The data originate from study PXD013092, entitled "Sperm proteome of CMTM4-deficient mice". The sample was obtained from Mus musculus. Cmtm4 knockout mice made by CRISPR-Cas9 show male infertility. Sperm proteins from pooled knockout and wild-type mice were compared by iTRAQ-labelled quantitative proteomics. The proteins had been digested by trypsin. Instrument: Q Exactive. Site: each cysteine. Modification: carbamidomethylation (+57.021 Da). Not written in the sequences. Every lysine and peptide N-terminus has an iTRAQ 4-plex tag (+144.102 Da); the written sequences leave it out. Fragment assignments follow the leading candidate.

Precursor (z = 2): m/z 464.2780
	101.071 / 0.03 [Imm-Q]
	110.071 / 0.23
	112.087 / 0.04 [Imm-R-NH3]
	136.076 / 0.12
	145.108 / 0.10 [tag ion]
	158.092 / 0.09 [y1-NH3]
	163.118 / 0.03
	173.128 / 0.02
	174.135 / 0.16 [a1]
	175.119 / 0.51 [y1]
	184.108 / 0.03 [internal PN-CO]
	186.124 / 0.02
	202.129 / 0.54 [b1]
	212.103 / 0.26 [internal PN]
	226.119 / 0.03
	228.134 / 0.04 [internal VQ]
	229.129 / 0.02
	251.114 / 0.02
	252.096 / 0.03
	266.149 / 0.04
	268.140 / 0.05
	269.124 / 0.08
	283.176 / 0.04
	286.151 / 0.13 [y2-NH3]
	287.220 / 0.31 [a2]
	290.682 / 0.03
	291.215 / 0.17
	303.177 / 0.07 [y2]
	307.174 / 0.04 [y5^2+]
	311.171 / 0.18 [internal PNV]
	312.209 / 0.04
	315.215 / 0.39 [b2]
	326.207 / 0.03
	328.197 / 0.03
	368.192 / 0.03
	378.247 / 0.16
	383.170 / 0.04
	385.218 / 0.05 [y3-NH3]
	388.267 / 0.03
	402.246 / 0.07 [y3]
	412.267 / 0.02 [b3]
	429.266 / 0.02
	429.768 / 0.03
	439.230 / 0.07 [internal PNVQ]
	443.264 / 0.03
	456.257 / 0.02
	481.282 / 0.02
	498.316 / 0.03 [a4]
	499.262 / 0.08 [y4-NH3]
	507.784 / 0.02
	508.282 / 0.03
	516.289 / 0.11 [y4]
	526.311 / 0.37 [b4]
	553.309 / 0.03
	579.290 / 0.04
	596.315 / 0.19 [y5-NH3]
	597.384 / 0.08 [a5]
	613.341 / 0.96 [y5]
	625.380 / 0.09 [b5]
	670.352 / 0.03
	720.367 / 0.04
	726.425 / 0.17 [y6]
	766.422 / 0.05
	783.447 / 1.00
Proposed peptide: GLPNVQR (0.99)
Error: -0.5 ppm
Protein: Isocitrate dehydrogenase [NADP] cytoplasmic (Idh1, O88844)
Location: 382-388
Precursor neutral mass: 926.541 Da
Residues whose order the peaks leave open: none